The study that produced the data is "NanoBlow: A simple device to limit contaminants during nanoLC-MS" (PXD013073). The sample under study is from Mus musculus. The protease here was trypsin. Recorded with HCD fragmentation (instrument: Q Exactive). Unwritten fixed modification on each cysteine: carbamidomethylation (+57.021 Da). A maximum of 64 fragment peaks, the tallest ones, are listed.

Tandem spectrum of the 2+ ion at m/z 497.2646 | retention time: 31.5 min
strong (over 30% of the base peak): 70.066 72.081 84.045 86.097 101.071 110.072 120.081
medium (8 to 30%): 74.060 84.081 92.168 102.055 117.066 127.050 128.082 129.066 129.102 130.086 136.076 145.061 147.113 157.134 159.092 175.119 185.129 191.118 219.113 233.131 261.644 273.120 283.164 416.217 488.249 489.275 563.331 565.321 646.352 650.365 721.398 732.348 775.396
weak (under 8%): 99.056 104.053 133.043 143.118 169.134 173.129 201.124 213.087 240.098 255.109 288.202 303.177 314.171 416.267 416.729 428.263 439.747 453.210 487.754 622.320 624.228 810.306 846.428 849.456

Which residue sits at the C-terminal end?
R, arginine.

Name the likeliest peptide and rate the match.
#1 GSQASFLQR (prob. 99%)

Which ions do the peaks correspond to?
86.097 (Imm-L/I), 120.081 (Imm-F), 101.071 (Imm-Q), 84.045 (Imm-Q-NH3), 175.119 (y1+), 721.398 (y6+), 650.365 (y5+), 145.061 (b2+), 488.249 (precursor-H2O++), 117.066 (a2+), 563.331 (y4+), 127.050 (b2-H2O+), 273.120 (b3+), 303.177 (y2+), 255.109 (b3-H2O+), 416.267 (y3+), 849.456 (y7+)

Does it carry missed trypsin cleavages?
No site was missed.